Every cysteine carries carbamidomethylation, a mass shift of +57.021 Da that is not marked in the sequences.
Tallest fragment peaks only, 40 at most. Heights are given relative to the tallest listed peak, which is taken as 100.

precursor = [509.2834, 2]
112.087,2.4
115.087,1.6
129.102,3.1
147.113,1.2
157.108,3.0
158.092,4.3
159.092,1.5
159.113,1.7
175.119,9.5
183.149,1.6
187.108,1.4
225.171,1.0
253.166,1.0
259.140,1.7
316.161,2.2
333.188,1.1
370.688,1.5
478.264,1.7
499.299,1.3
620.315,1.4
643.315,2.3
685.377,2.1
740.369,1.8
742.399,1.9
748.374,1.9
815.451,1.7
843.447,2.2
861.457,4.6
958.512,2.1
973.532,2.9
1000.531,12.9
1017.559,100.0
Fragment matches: 112.087 (imm R-NH3), 157.108 (y1-H2O), 158.092 (y1-NH3), 159.092 (imm W), 175.119 (y1), 253.166 (b2-NH3), 259.140 (y2-NH3), 316.161 (y3-NH3), 333.188 (y3), 499.299 (b4), 620.315 (y5), 685.377 (b5), 742.399 (b6), 748.374 (y6), 815.451 (a7), 843.447 (b7), 861.457 (y7), 1017.559 (prec)
Best hit: RLQTWGTR
Chance of being right: 99%
Could also be: none found
Modifications: none | Elemental formula: C44H72N16O12 | Precursor error: +0.7 ppm | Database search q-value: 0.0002 | Species: Mus musculus | Neutral mass: 1016.552 Da | Residues the ladder does not order: none

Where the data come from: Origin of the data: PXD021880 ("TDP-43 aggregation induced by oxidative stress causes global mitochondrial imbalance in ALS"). The biological source of the sample is Mus musculus. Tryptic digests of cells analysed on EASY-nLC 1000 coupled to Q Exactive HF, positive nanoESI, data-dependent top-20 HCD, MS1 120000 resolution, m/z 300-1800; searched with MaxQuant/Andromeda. The proteins were cleaved with trypsin. Acquisition instrument: Q Exactive HF. Peaks come from MaxQuant's processed lists, in which most multiply charged fragments are given as 1+.